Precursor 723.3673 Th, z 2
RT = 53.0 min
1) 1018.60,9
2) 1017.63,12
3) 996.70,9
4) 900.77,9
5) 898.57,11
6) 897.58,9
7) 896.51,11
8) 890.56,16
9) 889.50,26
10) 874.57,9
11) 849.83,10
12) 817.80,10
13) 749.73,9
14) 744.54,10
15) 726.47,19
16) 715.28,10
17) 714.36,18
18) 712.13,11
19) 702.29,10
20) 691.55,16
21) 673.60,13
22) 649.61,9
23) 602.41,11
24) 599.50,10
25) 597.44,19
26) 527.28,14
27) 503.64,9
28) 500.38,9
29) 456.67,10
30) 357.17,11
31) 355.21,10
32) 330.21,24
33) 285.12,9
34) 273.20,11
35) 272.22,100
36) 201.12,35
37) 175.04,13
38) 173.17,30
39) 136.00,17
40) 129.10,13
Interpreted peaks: 175.04 (y1 +R) | 272.22 (y2 +P) | 500.38 (y4 +LD) | 597.44 (y5 +P) | 726.47 (y6 +E) | 889.50 (y7 +Y) | 1017.63 (y8 +Q) | 201.12 (b2 +TV) | 330.21 (b3 +E) | 173.17 (a2) | 714.36 (precursor-H2O++) | 136.00 (Y immonium) | 890.56 (y7 isotope) | 1018.60 (y8 isotope)
Sequences that fit:
#1 TVEVQYEPLDPR, confident, 99%
Elemental formula: C64H100N16O22
Intensity explained: 56%
Cleavages seen: 9 of 11
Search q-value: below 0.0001

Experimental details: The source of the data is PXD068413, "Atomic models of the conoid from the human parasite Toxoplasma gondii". In terms of species, the sample is from Toxoplasma gondii. The proteins had been digested by trypsin. Data were collected on Orbitrap Eclipse. Expect fragment mass errors of up to 0.5 m/z.